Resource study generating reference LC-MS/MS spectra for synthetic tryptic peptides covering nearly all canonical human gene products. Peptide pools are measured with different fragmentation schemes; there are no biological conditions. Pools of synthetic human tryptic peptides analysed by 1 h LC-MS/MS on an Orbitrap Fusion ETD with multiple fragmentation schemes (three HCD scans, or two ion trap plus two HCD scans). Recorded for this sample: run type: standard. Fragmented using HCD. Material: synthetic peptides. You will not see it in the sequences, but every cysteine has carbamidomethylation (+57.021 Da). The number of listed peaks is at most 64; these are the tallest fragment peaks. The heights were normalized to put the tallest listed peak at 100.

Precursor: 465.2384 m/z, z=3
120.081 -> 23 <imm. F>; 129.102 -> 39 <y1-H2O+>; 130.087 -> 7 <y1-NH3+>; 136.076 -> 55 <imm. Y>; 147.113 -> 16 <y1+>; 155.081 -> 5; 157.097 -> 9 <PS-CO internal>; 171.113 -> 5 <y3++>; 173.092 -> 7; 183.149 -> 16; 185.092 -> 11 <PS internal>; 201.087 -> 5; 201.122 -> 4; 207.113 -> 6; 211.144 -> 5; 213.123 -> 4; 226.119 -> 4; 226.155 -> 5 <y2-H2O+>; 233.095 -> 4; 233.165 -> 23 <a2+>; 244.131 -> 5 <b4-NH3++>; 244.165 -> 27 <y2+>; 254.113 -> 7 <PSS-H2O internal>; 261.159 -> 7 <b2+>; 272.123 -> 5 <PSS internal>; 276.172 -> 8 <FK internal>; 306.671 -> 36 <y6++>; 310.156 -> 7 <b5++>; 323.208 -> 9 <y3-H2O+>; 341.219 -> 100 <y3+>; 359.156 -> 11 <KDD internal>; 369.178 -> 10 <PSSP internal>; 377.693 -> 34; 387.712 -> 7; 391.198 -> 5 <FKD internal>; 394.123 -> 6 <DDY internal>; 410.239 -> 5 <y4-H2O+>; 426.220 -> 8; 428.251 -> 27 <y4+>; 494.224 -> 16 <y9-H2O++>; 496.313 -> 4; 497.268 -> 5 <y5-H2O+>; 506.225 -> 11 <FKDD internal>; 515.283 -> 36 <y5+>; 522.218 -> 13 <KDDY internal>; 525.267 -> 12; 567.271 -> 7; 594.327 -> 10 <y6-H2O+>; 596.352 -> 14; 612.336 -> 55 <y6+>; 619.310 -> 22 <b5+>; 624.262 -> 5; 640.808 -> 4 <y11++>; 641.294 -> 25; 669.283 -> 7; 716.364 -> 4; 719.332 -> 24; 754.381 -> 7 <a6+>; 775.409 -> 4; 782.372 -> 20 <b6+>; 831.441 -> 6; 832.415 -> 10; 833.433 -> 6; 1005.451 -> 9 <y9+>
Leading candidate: LFKDDYPSSPPK
Probability: 0.99
Formula: C65H96N14O20; Theoretical neutral mass: 1392.6925 Da; Mass error: +0.6 ppm; Bonds covered: 10 of 11; Order not fixed by the main ion series: none